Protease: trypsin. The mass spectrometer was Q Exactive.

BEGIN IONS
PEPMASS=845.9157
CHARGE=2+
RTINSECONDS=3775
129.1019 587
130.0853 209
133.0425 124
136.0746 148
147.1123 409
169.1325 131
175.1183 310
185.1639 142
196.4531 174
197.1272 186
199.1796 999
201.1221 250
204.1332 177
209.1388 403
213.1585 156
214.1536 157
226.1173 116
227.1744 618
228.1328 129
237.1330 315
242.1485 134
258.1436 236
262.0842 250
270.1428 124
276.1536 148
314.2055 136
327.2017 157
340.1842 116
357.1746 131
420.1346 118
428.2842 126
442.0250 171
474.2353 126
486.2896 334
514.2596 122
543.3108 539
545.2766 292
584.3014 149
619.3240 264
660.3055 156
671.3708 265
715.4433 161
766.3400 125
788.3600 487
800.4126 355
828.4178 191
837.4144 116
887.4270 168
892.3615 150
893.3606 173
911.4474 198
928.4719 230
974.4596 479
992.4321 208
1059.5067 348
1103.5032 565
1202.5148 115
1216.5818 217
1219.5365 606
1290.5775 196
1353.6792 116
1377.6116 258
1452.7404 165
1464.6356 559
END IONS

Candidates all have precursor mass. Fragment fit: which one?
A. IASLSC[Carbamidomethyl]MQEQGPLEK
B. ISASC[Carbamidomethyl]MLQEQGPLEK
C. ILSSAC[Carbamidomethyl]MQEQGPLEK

ILSSAC[Carbamidomethyl]MQEQGPLEK, candidate C.

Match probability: 0.90
Peak identities:
ion	m/z
a2	199.1796
b2	227.1744
y10	1219.5365
y1-H2O	129.1019
y13	1464.6356
y5	543.3108
y1	147.1123
y7	800.4126
y9	1059.5067
y4	486.2896
y6	671.3708
y12	1377.6116
internal LS	201.1221
y2-H2O	258.1436
y8	928.4719
y1-NH3	130.0853
y8-NH3	911.4474
y11	1290.5775
y2	276.1536
b3	314.2055
imm(C(cam))	133.0425
internal C[Carbamidomethyl]MQ	420.1346
internal PLE	340.1842
y10-NH3	1202.5148